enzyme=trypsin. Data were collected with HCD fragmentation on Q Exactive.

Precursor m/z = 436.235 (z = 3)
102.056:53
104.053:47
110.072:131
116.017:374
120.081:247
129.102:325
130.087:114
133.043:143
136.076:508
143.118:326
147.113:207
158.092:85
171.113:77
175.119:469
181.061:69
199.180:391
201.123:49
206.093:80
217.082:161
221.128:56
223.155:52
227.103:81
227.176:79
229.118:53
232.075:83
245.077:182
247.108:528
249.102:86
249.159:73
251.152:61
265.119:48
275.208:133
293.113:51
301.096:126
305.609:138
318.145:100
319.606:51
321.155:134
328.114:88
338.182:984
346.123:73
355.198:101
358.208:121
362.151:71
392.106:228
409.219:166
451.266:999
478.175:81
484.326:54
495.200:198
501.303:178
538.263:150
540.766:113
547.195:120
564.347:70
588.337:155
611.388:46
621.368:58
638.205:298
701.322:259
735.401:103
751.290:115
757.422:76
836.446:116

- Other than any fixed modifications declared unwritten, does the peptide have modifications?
  Negative.

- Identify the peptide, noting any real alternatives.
  LIDETFSPEKK (0.99)

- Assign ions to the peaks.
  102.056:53 [immonium E]
104.053:47 [n/a]
110.072:131 [n/a]
116.017:374 [n/a]
120.081:247 [immonium F]
129.102:325 [y1-H2O+]
130.087:114 [y1-NH3+]
133.043:143 [n/a]
136.076:508 [n/a]
143.118:326 [n/a]
147.113:207 [y1+]
158.092:85 [n/a]
171.113:77 [n/a]
175.119:469 [n/a]
181.061:69 [n/a]
199.180:391 [a2+]
201.123:49 [n/a]
206.093:80 [n/a]
217.082:161 [n/a]
221.128:56 [n/a]
223.155:52 [n/a]
227.103:81 [n/a]
227.176:79 [b2+]
229.118:53 [n/a]
232.075:83 [n/a]
245.077:182 [n/a]
247.108:528 [n/a]
249.102:86 [n/a]
249.159:73 [n/a]
251.152:61 [y4++]
265.119:48 [n/a]
275.208:133 [y2+]
293.113:51 [n/a]
301.096:126 [n/a]
305.609:138 [n/a]
318.145:100 [n/a]
319.606:51 [n/a]
321.155:134 [n/a]
328.114:88 [n/a]
338.182:984 [n/a]
346.123:73 [n/a]
355.198:101 [n/a]
358.208:121 [n/a]
362.151:71 [n/a]
392.106:228 [n/a]
409.219:166 [n/a]
451.266:999 [n/a]
478.175:81 [n/a]
484.326:54 [n/a]
495.200:198 [n/a]
501.303:178 [y4+]
538.263:150 [n/a]
540.766:113 [y9++]
547.195:120 [n/a]
564.347:70 [n/a]
588.337:155 [y5+]
611.388:46 [n/a]
621.368:58 [n/a]
638.205:298 [n/a]
701.322:259 [n/a]
735.401:103 [y6+]
751.290:115 [n/a]
757.422:76 [n/a]
836.446:116 [y7+]

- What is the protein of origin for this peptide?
  Ig-like domain-containing protein (NEMVEDRAFT_v1g246645, A7SPS4), residues 195 to 205.

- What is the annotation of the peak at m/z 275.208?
  What appears at m/z 275.208 is y2+, namely the last 2 residues (KK), charge 1+.

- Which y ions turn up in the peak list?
  y1, y2, y4, y5, y6, y7 and y9.

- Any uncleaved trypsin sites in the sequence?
  The number of missed sites is 1: after K10.